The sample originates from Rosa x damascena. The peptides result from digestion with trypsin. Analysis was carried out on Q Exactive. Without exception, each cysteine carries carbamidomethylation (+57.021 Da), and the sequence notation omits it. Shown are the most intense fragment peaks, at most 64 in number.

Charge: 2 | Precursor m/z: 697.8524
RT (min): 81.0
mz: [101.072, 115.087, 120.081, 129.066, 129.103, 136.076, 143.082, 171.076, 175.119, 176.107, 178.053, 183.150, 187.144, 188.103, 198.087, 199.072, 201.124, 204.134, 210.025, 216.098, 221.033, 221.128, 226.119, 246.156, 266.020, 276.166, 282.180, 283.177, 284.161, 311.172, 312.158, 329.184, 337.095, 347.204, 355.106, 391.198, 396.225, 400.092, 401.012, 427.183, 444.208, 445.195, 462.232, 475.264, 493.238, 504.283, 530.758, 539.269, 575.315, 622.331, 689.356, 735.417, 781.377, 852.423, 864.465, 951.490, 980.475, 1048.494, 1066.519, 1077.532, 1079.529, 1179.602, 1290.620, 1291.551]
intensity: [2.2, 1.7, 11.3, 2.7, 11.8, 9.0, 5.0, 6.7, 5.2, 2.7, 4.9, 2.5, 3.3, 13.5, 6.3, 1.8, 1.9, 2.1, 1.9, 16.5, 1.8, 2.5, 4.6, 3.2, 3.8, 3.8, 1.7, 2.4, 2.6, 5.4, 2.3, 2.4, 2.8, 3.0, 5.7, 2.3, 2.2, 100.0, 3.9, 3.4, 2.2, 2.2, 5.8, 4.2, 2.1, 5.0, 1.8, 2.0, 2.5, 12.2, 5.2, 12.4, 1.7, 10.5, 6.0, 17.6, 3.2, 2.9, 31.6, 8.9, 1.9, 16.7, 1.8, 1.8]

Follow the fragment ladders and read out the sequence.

For precursor m/z 697.8524 and charge 2+: neutral mass 1393.690 Da.

Stepping through the y ions from the C-terminus, beginning from water plus a proton (19.018):
y1 175.119: +156.101 = R
y2 246.156: +71.037 = A
y3 347.204: +101.048 = T
y4 475.264: +128.060 = Q
y5 622.331: +147.067 = F
y6 735.417: +113.086 = L/I
y7 864.465: +129.048 = E
y8 951.490: +87.025 = S
y9 1066.519: +115.029 = D
y10 1179.602: +113.083 = L/I
Subtract the last y ion from the whole peptide (MH+): 215.10 = a gap (could be N + T, or Q + S, in either order)

With a proton (1.007) as the starting point, the b ladder from the N-terminus reads:
b2 216.098: +215.091 = a gap (could be N + T, or Q + S, in either order)
b3 329.184: +113.086 = L/I
b4 444.208: +115.024 = D
b 1048.494: +604.286 = residues left unassigned
Delta (MH+ - H2O - last b): 328.19 = residues left unassigned

These singly charged ions give only part of the sequence: [215.091]LDSELFQTAR. L is written for L/I.

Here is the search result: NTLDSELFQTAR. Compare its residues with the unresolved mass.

215.091 Da is NT, whose residues add up to 215.091.
The peptide's calculated mass is 1393.684 Da.

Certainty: confident, 99%
Ions assigned: y1 175.119; y2 246.156; y3 347.204; y4 475.264; y5 622.331; y6 735.417; y7 864.465; y8 951.490; y9 1066.519; y10 1179.602; b2 216.098; b3 329.184; b4 444.208; b9 1048.494; b2-18 198.087; b2-17 199.072; b3-18 311.172; b3-17 312.158; b4-17 427.183; a2 188.103; LDSE internal 445.195; immonium Q 101.072; immonium F 120.081